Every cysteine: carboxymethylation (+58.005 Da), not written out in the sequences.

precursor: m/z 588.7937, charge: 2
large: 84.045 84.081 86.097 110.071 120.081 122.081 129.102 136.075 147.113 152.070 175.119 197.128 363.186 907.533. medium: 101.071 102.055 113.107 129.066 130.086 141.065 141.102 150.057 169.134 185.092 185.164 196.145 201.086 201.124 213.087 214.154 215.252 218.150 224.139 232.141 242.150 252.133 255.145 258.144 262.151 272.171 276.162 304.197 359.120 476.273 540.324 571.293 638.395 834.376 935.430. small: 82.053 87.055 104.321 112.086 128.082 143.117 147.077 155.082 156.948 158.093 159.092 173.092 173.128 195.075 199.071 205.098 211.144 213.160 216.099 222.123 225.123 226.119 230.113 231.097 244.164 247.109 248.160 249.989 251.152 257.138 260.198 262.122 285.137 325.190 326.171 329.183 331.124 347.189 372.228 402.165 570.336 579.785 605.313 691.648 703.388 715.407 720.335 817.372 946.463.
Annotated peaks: y1 +K 147.113; y3 +SE 363.186; y4 +L 476.273; y5 +E 605.313; y6 +D 720.335; y7 +N 834.376; y8 +T 935.430; b2 +QL 242.150; y1-H2O 129.102; y1-NH3 130.086; y2-H2O 258.144; b2-H2O 224.139; b2-NH3 225.123; b3-H2O 325.190; b3-NH3 326.171; a1 101.071; a2 214.154; precursor-H2O++ 579.785; int(LTN) 329.183; int(TND) 331.124; int(NDE) 359.120; Imm-E-H2O 84.045; Imm-K-NH3 84.081; Imm-L/I 86.097; Imm-N 87.055; Imm-E 102.055
Proposed peptide: QLTNDELSEK
Estimated probability: 99%
PTMs: none | Precursor error: +5.0 ppm | Share of listed intensity explained: 39% | Cleavages seen: 7 of 9 | Observed mass: 1175.573 Da | Specificity: one end was not made by the enzyme | Order not shown by the fragments: Q1-L2, S8-E9

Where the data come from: Organisms in this study: Callithrix jacchus and Mus musculus. Sample conditions: health: normal; time: adult; extract: postsynaptic density fraction. Enzyme: trypsin. For these measurements the instrument was Q Exactive HF-X and fragmentation was done by HCD.